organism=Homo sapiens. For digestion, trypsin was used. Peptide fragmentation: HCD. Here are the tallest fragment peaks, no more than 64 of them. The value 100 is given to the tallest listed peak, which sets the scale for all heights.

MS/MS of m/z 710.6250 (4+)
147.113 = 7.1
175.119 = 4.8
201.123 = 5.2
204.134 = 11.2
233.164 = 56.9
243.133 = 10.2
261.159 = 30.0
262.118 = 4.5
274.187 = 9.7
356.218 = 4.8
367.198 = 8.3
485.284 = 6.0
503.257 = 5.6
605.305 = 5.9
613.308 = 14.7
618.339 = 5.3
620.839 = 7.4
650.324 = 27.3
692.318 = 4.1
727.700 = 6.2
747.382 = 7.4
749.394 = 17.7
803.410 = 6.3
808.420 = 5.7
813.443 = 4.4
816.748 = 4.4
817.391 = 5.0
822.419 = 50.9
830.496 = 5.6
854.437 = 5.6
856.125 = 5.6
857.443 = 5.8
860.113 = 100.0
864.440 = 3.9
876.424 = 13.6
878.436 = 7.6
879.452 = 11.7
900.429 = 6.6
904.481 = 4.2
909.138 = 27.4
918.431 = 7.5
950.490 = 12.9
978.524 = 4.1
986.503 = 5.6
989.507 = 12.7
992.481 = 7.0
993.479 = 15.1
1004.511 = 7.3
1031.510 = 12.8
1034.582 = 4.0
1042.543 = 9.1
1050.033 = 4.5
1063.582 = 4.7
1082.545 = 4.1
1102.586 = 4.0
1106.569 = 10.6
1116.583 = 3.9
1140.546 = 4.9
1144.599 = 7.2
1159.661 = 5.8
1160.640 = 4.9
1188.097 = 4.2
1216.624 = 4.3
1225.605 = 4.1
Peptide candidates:
1. LFIGNLPREATEQEIRSLFEQYGK with an M+1 precursor (0.85)
Mods: none; Calculated monoisotopic mass: 2837.4712 Da; Observed mass: 2838.471 Da (M+1 peak); Residues whose order the peaks leave open: N5-L6, P7-A10, T11-E12, Q13-E14, I15-Q21
Fragment matches: 147.113 = y1, 204.134 = y2, 367.198 = y3, 620.839 = y10^2, 749.394 = y12^2, 864.440 = y14^2, 727.700 = y18^3, 803.410 = y20^3, 822.419 = y21^3, 860.113 = y22^3, 909.138 = y23^3, 261.159 = b2, 1082.545 = y18-NH3^2, 233.164 = a2, 201.123 = int(SL), 243.133 = int(EI)